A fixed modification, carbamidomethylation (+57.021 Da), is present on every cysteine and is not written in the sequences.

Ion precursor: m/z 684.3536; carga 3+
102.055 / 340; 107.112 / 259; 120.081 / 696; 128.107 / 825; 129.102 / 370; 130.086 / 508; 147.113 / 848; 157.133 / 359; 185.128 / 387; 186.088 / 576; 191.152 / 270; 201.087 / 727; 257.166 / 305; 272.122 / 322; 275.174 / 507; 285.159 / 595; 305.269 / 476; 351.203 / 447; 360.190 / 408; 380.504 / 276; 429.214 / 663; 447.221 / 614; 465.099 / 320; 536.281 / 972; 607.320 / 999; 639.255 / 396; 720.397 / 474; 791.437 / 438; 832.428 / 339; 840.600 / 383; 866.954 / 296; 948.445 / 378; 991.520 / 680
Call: [+42.0106]-LFGSVTNADIAEALAGQGFK
Estimated confidence: strong, 90%
Mods: acetylation on the N-terminus | Chemical formula: C92H143N23O30 | Precursor error: +0.9 ppm | Explained intensity: 80% | Cleavages seen: 10 of 19 | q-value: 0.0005 | Protein's organism: Cupriavidus necator | Residues the ladder does not order: L1-G3, V5-A8, D9-I10, A11-E12, G16-Q17, G18-F19
Explained peaks:
m/z 147.113: y1
m/z 351.203: y3
m/z 536.281: y5
m/z 607.320: y6
m/z 720.397: y7
m/z 791.437: y8
m/z 991.520: y10
m/z 360.190: b3
m/z 447.221: b4
m/z 832.428: b8
m/z 129.102: y1-H2O
m/z 130.086: y1-NH3
m/z 285.159: b2-H2O
m/z 429.214: b4-H2O
m/z 128.107: a1
m/z 275.174: a2
m/z 157.133: int IA-CO
m/z 185.128: int IA
m/z 186.088: int NA
m/z 201.087: int AE
m/z 272.122: int AEA
m/z 102.055: Imm-E
m/z 120.081: Imm-F

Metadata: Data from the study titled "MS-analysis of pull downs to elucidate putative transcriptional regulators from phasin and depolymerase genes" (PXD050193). Sample from Cupriavidus necator H16. The sample: strain: Re2058/pCB113 (derived from H16); material: promoter pull-down eluate from crude protein extract; medium: mineral salts medium with canola oil and urea; treatment: promoter DNA pull-down. Enzymatic digestion was performed using trypsin. Instrument: Q Exactive HF. The software merged each recognised isotope cluster into one peak at charge 1.